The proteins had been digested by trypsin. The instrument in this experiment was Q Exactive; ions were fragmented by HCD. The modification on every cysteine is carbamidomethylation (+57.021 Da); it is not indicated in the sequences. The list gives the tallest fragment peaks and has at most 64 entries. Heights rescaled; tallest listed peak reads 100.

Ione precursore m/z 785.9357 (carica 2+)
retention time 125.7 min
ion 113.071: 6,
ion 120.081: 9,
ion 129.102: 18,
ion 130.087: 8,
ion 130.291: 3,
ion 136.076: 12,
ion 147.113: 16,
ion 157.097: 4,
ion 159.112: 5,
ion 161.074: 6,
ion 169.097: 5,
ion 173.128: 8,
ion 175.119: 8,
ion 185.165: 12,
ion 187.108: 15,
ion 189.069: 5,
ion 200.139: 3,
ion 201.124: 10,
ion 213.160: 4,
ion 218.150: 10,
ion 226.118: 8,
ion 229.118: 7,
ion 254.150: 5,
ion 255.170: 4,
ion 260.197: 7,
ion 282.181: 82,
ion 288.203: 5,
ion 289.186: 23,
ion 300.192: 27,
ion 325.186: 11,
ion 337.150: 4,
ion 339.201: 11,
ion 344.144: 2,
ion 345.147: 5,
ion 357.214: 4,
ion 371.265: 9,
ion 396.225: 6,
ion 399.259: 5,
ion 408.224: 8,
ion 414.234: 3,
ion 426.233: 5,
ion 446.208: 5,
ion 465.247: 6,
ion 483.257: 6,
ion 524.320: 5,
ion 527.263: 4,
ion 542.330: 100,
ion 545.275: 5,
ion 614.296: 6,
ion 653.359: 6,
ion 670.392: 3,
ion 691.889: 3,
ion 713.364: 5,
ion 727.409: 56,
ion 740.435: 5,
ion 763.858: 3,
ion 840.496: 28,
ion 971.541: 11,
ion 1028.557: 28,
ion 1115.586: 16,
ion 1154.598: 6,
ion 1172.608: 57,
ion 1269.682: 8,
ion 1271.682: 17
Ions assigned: y1 (147.113); y2 (218.150); y3 (289.186); y6 (542.330); y7 (670.392); y8 (727.409); y9 (840.496); y10 (971.541); y11 (1028.557); y12 (1115.586); y13 (1172.608); y14 (1271.682); b2 (187.108); b3 (300.192); b4 (399.259); y1-H2O (129.102); y1-NH3 (130.087); y2-H2O (200.139); y2-NH3 (201.124); y7-NH3 (653.359); y13-H2O (1154.598); b2-H2O (169.097); b3-H2O (282.181); b8-H2O (713.364); a2 (159.112); a4 (371.265); internal VG (157.097); internal GM-CO (161.074); internal IV-CO (185.165); internal GM (189.069); internal IV (213.160); internal QP (226.118); internal PGV (254.150); internal PGVA (325.186); internal SIVG (357.214); internal IGQP (396.225)
What it could be: {"VSIVGSGMIGQPGVAAK": "very high"}
Modified residues: none | Molecular formula: C68H119N19O21S | Theoretical neutral mass: 1569.8549 Da | Error: +1.3 ppm | Cleavages seen: 13 of 16 | Stretches of unproven order: V1-S2, P12-V14